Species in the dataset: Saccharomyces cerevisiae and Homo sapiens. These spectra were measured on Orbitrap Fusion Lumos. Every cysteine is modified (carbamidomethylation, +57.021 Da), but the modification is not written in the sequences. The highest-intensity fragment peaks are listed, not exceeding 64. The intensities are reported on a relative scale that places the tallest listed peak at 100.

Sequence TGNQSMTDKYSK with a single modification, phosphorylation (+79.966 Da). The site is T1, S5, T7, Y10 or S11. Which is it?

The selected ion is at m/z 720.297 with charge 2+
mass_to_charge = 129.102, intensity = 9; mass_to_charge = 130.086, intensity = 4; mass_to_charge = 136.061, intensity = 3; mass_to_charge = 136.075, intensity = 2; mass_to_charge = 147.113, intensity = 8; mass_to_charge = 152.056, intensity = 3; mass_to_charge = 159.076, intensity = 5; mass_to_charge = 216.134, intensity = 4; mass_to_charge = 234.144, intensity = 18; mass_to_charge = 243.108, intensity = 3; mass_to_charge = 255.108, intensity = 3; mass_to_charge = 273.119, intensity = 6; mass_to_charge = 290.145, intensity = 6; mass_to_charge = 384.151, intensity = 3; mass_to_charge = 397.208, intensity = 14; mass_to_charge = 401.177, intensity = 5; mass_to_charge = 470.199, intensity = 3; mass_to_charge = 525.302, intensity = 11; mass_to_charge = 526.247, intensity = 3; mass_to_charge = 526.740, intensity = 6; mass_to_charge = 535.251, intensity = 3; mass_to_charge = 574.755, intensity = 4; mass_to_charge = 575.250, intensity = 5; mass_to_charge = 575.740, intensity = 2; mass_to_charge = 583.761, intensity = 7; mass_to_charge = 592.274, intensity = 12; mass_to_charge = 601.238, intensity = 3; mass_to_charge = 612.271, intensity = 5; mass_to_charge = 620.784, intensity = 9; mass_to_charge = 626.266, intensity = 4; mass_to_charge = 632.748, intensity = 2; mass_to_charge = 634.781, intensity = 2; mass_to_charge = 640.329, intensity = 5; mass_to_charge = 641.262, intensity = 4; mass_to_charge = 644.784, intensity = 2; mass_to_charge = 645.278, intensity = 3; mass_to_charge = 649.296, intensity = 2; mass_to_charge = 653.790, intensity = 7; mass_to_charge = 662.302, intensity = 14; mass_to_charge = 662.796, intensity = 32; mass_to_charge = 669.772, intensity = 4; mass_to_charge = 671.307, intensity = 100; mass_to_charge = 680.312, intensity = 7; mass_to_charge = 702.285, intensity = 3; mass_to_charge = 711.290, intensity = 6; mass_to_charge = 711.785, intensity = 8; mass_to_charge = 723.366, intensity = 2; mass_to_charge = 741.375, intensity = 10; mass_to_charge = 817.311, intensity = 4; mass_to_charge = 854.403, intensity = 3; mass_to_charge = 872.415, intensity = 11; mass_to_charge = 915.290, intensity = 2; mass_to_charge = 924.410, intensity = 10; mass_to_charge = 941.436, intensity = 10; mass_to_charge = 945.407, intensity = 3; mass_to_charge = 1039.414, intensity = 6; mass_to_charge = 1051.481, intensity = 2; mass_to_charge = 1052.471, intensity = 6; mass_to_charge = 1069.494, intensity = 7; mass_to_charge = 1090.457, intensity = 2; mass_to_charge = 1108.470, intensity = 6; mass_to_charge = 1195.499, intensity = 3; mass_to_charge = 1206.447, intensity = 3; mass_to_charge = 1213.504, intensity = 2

The ion evidence from y6+ at 741.375 and y7+ at 872.415 matches a modified S5 and not a modification on T7. The modification must be on S5, not on T1, to fit b2+ at 159.076, b3+ at 273.119 and y8+ at 1039.414. Localization to S5 is in line with y3+ at 397.208, y4+ at 525.302 and y7+ at 872.415; localization to Y10 is not. Result: site S5, TGNQS[Phospho]MTDKYSK.

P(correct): 99%
Peaks accounted for: 147.11 y1+, 234.14 y2+, 397.21 y3+, 525.30 y4+, 640.33 y5+, 741.38 y6+, 872.42 y7+, 1039.41 y8+, 641.26 y10++, 669.77 y11++, 159.08 b2+, 273.12 b3+, 401.18 b4+, 915.29 b8+, 1206.45 b10+, 129.10 y1-H2O+, 130.09 y1-NH3+, 216.13 y2-H2O+, 723.37 y6-H2O+, 854.40 y7-H2O+, 941.44 y8-H3PO4+, 1069.49 y9-H3PO4+, 535.25 y9-H3PO4++, 592.27 y10-H3PO4++, 632.75 y10-NH3++, 620.78 y11-H3PO4++, 255.11 b3-H2O+, 384.15 b4-NH3+, 470.20 b5-H3PO4+, 601.24 b6-H3PO4+, 702.29 b7-H3PO4+, 817.31 b8-H3PO4+, 945.41 b9-H3PO4+, 1108.47 b10-H3PO4+, 1195.50 b11-H3PO4+, 671.31 parent-H3PO4++, 711.29 parent-H2O++, 711.79 parent-NH3++, 243.11 int(NQ), 136.08 Imm-Y